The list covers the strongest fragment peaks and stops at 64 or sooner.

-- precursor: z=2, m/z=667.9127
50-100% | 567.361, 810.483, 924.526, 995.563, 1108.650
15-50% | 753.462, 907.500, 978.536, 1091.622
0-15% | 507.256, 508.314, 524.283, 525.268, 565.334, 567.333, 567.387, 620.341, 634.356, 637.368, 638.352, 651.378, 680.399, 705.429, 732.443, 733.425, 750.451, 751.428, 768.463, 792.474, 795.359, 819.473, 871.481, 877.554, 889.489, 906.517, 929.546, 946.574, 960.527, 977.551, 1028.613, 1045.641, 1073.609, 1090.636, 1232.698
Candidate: IILANGSVPVVPR
Match confidence: 0.99
Next best: none in contention
Mods: none
Chemical formula: C61H107N17O16
Theoretical neutral mass: 1333.8082 Da
Precursor error: +2.0 ppm
Matched intensity: 90%
Cleavages seen: 6 of 12
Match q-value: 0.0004
Source protein: Dihydrolipoyl dehydrogenase (CD630_07230, Q189R5)
Position in protein: 136-148
Protein's organism: Clostridioides difficile
Order not shown by the fragments: S7-V8, P9-R13
Fragment annotation: y5 at 567.36 | y7 at 753.46 | y8 at 810.48 | y9 at 924.53 | y10 at 995.56 | y11 at 1108.65 | b8 at 768.46 | y8-H2O at 792.47 | y9-H2O at 906.52 | y9-NH3 at 907.50 | y10-H2O at 977.55 | y10-NH3 at 978.54 | y11-H2O at 1090.64 | y11-NH3 at 1091.62 | b5-NH3 at 508.31 | b6-NH3 at 565.33 | b7-H2O at 651.38 | b8-H2O at 750.45 | b8-NH3 at 751.43 | b10-H2O at 946.57 | b11-H2O at 1045.64

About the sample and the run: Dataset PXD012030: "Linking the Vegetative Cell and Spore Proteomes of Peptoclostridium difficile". Organism of origin: Clostridioides difficile 630. Conditions of this sample: strain: 630; method: 15N metabolic labelling; ZIC-HILIC fractionation; nanoLC FT-ICR MS/MS. enzyme=trypsin.